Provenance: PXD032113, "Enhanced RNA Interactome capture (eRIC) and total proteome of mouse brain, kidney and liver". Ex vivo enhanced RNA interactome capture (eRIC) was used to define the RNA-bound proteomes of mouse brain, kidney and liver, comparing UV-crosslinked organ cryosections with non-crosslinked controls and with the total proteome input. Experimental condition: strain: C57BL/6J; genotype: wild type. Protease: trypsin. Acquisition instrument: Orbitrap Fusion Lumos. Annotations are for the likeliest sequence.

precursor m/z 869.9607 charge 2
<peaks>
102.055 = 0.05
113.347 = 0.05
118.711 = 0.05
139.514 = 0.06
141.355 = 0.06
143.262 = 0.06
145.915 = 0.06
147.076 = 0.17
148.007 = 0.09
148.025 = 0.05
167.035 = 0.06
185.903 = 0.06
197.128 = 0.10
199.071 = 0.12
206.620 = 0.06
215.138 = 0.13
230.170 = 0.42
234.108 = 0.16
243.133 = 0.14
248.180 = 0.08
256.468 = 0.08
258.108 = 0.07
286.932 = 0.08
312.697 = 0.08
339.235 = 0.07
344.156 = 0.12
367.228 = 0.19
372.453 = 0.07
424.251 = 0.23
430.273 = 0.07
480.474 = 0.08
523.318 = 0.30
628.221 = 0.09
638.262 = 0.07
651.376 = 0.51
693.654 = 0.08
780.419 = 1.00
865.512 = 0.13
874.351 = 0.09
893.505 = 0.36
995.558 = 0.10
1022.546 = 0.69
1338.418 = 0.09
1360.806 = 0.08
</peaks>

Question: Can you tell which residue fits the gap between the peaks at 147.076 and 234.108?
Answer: The interval measures 87.032 and matches serine (S), residue mass 87.032.

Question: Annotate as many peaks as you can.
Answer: y1 = 147.076, y2 = 234.108, b1 = 367.228, b2 = 424.251, b3 = 523.318, b4 = 651.376, b5 = 780.419, b6 = 893.505, b7 = 1022.546, y3-H2O = 344.156, a1 = 339.235, a6 = 865.512, int. EL-CO = 215.138, int. EL = 243.133, int. QE = 258.108, immonium E = 102.055, whole tag = 230.170

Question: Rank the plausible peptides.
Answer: [+229.1629]-HGVQELEIELQSQ
Confidence: confident